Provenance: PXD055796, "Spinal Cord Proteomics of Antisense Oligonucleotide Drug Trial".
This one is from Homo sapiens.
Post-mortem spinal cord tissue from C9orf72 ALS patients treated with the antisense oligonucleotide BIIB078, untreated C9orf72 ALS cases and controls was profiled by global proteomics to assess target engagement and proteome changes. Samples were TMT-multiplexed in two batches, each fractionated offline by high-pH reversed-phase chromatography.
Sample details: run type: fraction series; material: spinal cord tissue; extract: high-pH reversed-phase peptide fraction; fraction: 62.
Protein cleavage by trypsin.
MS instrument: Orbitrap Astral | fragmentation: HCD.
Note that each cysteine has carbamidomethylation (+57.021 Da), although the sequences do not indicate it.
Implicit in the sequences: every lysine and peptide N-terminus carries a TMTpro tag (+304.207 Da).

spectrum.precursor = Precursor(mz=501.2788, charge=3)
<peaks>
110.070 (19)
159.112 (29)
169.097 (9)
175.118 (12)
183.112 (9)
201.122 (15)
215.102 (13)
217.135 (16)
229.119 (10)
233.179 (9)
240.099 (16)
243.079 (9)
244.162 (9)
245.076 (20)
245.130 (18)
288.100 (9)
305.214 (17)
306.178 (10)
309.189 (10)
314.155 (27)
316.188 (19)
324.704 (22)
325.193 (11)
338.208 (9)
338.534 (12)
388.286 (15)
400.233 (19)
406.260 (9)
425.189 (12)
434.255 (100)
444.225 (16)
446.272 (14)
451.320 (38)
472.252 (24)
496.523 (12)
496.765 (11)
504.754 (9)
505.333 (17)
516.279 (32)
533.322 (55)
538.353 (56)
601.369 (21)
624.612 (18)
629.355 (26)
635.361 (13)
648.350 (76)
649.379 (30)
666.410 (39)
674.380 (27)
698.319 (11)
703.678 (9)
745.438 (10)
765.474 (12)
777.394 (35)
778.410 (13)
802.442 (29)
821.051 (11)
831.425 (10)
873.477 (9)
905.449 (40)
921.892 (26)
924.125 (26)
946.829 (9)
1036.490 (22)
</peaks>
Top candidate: D[-18.0106]NLAQDLATVR (low, 40%)
Identified fragments: y1 = 175.118 | intact tag = 305.214 | y4 = 446.272 | b2 = 516.279 | a3 = 601.369 | b3 = 629.355 | y6 = 674.380 | y7 = 802.442 | y8 = 873.477